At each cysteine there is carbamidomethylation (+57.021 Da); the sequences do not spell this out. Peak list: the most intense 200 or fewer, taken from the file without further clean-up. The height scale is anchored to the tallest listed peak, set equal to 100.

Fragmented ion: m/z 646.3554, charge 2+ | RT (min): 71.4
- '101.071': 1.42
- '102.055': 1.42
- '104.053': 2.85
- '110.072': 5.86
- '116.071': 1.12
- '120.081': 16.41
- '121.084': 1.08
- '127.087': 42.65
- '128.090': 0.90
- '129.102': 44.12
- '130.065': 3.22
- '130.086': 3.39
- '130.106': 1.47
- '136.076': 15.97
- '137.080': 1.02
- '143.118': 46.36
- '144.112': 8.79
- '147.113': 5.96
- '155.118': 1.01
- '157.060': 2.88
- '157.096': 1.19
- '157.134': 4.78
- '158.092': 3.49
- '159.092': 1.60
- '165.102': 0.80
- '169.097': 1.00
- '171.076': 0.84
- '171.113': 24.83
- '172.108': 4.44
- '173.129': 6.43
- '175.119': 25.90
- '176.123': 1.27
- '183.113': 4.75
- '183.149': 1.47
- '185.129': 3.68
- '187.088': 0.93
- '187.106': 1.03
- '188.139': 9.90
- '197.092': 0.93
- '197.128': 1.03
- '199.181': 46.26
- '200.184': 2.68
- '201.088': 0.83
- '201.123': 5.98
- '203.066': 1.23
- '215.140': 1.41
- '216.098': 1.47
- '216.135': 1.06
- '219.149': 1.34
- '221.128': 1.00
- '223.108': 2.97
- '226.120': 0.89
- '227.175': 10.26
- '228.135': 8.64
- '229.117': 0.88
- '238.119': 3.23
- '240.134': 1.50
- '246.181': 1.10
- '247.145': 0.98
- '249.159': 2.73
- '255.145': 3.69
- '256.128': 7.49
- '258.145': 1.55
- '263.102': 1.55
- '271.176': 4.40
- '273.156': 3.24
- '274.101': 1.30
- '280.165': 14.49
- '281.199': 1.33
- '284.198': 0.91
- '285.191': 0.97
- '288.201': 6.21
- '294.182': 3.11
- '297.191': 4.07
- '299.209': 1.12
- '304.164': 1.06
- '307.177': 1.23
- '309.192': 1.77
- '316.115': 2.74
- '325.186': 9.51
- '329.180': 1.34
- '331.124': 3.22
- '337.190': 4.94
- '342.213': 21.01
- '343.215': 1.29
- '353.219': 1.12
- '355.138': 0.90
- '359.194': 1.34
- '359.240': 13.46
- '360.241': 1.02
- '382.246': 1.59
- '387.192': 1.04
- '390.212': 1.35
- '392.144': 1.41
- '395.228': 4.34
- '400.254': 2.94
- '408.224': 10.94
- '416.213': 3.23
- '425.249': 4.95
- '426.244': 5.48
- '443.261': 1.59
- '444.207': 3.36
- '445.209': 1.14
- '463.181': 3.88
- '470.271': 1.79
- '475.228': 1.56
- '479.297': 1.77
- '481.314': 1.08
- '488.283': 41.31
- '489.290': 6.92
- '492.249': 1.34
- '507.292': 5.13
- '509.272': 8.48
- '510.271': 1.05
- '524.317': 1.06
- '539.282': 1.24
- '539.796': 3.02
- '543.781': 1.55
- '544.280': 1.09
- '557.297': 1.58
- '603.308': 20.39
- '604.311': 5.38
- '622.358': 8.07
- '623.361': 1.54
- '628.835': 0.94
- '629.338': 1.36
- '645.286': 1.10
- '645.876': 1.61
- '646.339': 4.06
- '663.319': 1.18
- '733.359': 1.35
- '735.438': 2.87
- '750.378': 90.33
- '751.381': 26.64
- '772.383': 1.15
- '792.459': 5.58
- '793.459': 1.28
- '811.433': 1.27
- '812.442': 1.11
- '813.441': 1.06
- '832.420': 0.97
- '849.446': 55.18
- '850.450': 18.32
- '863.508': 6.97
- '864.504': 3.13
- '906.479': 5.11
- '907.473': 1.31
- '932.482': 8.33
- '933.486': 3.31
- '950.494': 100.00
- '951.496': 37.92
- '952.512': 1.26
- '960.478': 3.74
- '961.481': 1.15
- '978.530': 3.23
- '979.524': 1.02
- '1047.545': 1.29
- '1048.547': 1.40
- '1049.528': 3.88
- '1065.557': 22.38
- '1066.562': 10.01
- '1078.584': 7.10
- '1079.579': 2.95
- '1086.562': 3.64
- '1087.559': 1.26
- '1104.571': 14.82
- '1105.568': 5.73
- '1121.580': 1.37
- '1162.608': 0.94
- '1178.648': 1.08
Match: GLK[+43.0058]TVFDEAIR [strong, 90%]
PTMs: carbamylation on K3
Calculated monoisotopic mass: 1290.6932 Da
Error: +2.4 ppm
Share of listed intensity explained: 58%
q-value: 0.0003
Residues the ladder does not order: G1-L2
Labelled peaks: {"950.494": "y8", "750.378": "y6", "849.446": "y7", "143.118": "a2", "488.283": "y4", "951.496": "y8 M+1", "751.381": "y6 M+1", "175.119": "y1", "171.113": "b2", "342.213": "b3", "603.308": "y5", "850.450": "y7 M+1", "120.081": "F immonium", "1104.571": "y9-NH3", "359.240": "y3", "325.186": "b3-NH3", "932.482": "y8-H2O", "489.290": "y4 M+1", "173.129": "int. TV-CO", "288.201": "y2", "201.123": "int. TV", "1105.568": "y9-NH3 M+1", "604.311": "y5 M+1", "425.249": "b4-H2O", "157.134": "int. AI-CO", "183.113": "int. TV-H2O", "271.176": "y2-NH3", "463.181": "int. FDEA", "255.145": "int. K[+43.0058]T-H2O", "185.129": "int. AI", "158.092": "y1-NH3", "933.486": "y8-H2O M+1", "273.156": "int. K[+43.0058]T", "316.115": "int. DEA", "470.271": "y4-H2O", "443.261": "b4", "263.102": "int. FD", "102.055": "E immonium", "392.144": "int. FDE", "219.149": "int. VF-CO", "343.215": "b3 M+1", "176.123": "y1 M+1", "121.084": "F immonium M+1", "524.317": "b5-H2O", "360.241": "y3 M+1", "247.145": "int. VF", "832.420": "y7-NH3", "285.191": "int. LK[+43.0058]", "201.088": "int. EA"}

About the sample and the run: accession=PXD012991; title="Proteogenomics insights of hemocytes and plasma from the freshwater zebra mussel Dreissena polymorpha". Sample source (organism): Dreissena polymorpha. Digestion enzyme: trypsin. Tandem mass spectra were obtained on Q Exactive.